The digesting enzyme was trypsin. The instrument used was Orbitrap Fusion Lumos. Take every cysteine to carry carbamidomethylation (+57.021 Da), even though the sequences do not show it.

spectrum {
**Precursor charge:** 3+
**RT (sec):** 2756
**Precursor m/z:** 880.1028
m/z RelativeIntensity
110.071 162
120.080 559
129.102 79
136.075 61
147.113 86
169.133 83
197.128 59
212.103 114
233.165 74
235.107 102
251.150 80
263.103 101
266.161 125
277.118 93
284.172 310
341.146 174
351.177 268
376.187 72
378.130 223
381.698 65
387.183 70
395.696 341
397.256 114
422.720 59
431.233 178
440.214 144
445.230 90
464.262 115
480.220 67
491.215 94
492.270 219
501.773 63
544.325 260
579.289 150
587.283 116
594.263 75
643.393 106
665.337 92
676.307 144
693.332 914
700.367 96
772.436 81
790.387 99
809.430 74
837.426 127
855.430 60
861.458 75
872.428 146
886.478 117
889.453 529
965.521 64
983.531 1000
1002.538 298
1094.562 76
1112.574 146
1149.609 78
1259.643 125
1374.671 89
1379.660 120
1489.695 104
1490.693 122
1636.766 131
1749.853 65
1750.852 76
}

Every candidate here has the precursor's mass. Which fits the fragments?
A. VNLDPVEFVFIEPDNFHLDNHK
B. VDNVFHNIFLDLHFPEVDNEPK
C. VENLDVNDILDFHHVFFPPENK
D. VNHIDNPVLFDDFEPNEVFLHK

Candidate D. Matched b and y ion counts: 2 for A, 2 for B, 1 for C and 27 for D.

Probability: 99%
Assignments: y8 = 983.531 | b6 = 693.332 | immonium F = 120.080 | b8 = 889.453 | b7++ = 395.696 | y2 = 284.172 | b9 = 1002.538 | b3 = 351.177 | y4 = 544.325 | internal FDD = 378.130 | y8++ = 492.270 | internal EPN = 341.146 | immonium H = 110.071 | b5 = 579.289 | b8-NH3 = 872.428 | y9 = 1112.574 | internal IDNP = 440.214 | b6-NH3 = 676.307 | y13 = 1636.766 | y2-H2O = 266.161 | y10 = 1259.643 | y12 13C = 1490.693 | b12 = 1379.660 | y7 = 886.478 | internal PNEVF = 587.283 | b4 = 464.262 | y3 = 397.256 | internal NP = 212.103 | y5 = 643.393 | y12 = 1489.695 | internal FD-CO = 235.107 | internal FD = 263.103 | b7 = 790.387 | internal PNEVFL = 700.367 | internal LFDD = 491.215 | internal FE = 277.118 | a6 = 665.337 | b8++ = 445.230 | y11 = 1374.671 | y1 = 147.113 | internal PV-CO = 169.133 | y6 = 772.436 | internal HI = 251.150 | y1-H2O = 129.102 | b10 = 1149.609 | y14 13C = 1750.852 | y9-H2O = 1094.562 | a8 = 861.458 | internal LFD = 376.187 | b7-NH3++ = 387.183 | internal NHID = 480.220 | y14 = 1749.853 | y8-H2O = 965.521 | b9++ = 501.773 | internal PV = 197.128